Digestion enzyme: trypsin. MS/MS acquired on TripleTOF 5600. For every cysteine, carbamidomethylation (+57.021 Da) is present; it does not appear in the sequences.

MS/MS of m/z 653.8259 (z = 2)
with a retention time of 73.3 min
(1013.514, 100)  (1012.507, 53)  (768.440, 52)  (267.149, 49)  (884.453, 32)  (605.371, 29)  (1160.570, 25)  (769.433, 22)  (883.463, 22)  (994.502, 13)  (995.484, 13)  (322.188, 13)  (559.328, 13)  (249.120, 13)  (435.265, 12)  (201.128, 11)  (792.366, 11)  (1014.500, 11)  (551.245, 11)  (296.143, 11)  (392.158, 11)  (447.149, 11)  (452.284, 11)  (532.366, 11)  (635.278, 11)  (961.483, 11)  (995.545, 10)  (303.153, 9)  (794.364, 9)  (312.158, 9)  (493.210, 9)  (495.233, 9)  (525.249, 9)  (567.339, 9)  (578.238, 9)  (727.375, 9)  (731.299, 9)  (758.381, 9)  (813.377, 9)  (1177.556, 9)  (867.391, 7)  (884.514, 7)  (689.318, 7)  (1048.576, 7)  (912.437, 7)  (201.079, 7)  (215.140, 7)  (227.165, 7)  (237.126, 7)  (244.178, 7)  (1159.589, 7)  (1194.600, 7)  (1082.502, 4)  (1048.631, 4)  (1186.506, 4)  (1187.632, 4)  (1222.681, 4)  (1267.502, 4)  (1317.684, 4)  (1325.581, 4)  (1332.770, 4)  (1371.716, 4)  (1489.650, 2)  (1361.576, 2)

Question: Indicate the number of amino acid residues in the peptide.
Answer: Residue count: 10.

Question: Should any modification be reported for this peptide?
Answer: No modification to report.

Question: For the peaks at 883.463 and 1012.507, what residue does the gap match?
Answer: The gap comes to 129.044. The residue that fits is glutamate (E), residue mass 129.043.

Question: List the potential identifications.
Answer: FFEDYGLFIR
Confidence: 99%

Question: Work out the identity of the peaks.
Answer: 267.15 -> a2 | 435.27 -> y3 | 605.37 -> y5 | 768.44 -> y6 | 883.46 -> y7 | 994.50 -> y8-H2O | 995.48 -> y8-NH3 | 1012.51 -> y8 | 1159.59 -> y9

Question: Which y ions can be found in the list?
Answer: y3, y5, y6, y7, y8 and y9.